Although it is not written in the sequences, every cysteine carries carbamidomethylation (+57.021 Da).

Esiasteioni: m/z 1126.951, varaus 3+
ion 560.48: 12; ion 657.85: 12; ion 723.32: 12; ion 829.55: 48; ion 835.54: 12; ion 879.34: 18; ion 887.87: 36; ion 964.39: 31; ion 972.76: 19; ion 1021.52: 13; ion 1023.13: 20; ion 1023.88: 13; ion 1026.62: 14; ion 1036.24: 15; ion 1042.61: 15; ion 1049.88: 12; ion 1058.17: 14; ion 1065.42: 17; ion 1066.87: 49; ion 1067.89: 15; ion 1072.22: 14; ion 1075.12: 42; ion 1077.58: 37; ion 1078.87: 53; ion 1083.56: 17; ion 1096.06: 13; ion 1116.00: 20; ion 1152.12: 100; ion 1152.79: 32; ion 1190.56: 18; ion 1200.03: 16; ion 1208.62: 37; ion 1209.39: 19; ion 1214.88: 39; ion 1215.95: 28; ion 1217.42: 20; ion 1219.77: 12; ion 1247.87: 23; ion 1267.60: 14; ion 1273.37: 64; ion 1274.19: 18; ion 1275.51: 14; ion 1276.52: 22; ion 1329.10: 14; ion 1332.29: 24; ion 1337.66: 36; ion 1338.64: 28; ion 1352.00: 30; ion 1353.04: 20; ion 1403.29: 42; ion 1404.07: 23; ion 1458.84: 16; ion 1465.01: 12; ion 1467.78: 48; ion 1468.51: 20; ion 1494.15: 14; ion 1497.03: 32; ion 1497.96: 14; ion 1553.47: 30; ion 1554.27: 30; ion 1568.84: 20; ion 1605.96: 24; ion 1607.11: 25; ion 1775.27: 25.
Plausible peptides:
#1 LGFKEMEEIGLSTGLPLVLHGGTGIPTKDIQK 0.90
Formula: C152H252N38O46S
Calculated mass: 3377.8269 Da
Backbone bonds with an ion: 15 of 31
Taxon: Staphylococcus aureus
Residues the ladder does not order: L1-F3, E5-M6, G10-L11, G14-L15, P16-V18, G21-T23, G24-I25, P26-K32
Identified fragments: 829.55 y7; 835.54 b7; 887.87 y17++; 964.39 b8; 972.76 y19++; 1021.52 y29+++; 1023.13 y20++; 1066.87 y21++; 1077.58 b9; 1152.12 y23++; 1190.56 b23++; 1208.62 y24++; 1214.88 y12; 1215.95 y12 13C; 1247.87 b11; 1337.66 y26++; 1352.00 y13; 1353.04 y13 13C; 1465.01 y14; 1467.78 y28++; 1605.96 b15; 1607.11 b15 13C

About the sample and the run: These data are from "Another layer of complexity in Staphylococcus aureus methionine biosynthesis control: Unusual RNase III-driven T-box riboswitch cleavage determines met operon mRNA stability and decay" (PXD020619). The sample originates from Staphylococcus aureus subsp. aureus str. Newman. Sample details: strain: Newman; material: cells; medium: chemically defined medium without methionine; treatment: methionine addition after methionine deprivation; dose: 10 mM methionine; time: 60 min after methionine addition; method: Orbitrap Elite, label-free. Digested with trypsin. Fragment ions were generated by CID. Fragment tolerance: 0.5 m/z.